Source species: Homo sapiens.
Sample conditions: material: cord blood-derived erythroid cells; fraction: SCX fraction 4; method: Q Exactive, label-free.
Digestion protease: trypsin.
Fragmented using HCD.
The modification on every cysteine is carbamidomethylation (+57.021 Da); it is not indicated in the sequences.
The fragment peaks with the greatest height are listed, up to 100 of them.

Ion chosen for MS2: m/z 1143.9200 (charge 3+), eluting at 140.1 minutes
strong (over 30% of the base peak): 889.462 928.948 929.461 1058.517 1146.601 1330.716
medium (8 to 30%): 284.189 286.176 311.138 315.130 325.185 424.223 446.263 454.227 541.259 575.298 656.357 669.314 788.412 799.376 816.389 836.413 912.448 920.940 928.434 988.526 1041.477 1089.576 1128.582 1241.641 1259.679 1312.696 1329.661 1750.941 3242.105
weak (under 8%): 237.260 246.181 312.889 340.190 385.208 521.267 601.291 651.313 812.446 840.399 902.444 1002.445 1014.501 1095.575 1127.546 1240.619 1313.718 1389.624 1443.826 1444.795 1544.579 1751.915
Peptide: NPIESQFLESLADNLNAEIALGTVTNVEEAVK picked at isotope +1, fairly confident
PTMs: none
Chemical formula: C149H242N38O54
Calculated monoisotopic mass: 3427.7359 Da
Observed mass: 3428.738 Da (M+1 peak)
Peak identities: y2 246.181 | int(NAE) 315.130 | b3 325.185 | int(AEIA) 385.208 | y4 446.263 | b4 454.227 | b5 541.259 | y5 575.298 | b6-H2O 651.313 | y6-H2O 656.357 | b6 669.314 | y7 788.412 | b7 816.389 | y8 889.462 | b8-NH3 912.448 | b8 929.461 | y9 988.526 | b9-NH3 1041.477 | b9 1058.517 | y10 1089.576 | b10-H2O 1127.546 | y11-H2O 1128.582 | y11 1146.601 | b11-H2O 1240.619 | y24-H2O++ 1241.641 | y12 1259.679 | y13-H2O 1312.696 | b12 1329.661 | y13 1330.716 | y14 1443.826